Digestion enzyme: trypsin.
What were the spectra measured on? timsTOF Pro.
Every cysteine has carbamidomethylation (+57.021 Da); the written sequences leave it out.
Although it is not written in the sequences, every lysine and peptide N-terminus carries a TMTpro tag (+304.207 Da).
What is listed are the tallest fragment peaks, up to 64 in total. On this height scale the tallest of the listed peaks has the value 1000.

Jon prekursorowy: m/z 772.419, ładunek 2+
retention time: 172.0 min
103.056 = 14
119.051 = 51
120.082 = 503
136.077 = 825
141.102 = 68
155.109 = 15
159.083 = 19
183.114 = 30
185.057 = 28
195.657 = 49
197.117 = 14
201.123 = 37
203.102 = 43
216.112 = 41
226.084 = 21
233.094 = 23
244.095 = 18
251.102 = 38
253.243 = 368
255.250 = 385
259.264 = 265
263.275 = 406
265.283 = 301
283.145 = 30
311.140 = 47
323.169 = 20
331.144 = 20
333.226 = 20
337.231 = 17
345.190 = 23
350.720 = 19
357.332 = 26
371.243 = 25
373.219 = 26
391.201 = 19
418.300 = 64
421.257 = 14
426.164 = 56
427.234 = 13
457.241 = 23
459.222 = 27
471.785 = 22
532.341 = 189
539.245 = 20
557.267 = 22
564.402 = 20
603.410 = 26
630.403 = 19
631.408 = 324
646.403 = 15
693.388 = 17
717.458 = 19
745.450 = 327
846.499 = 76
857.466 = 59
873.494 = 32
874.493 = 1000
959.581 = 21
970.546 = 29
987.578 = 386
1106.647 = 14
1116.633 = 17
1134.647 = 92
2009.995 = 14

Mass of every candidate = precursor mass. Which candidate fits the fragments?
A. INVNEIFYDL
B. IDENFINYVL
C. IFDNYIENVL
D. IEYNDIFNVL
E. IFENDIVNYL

Answer: A

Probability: 0.99
Peak labels: 120.082 (Imm-F) | 136.077 (Imm-Y) | 283.145 (internal FY-CO) | 311.140 (internal FY) | 418.300 (b1) | 426.164 (internal FYD) | 532.341 (b2) | 539.245 (y4-H2O) | 557.267 (y4) | 603.410 (a3) | 631.408 (b3) | 717.458 (a4) | 745.450 (b4) | 846.499 (a5) | 857.466 (b5-NH3) | 874.493 (b5) | 959.581 (a6) | 970.546 (b6-NH3) | 987.578 (b6) | 1106.647 (a7) | 1116.633 (b7-H2O) | 1134.647 (b7)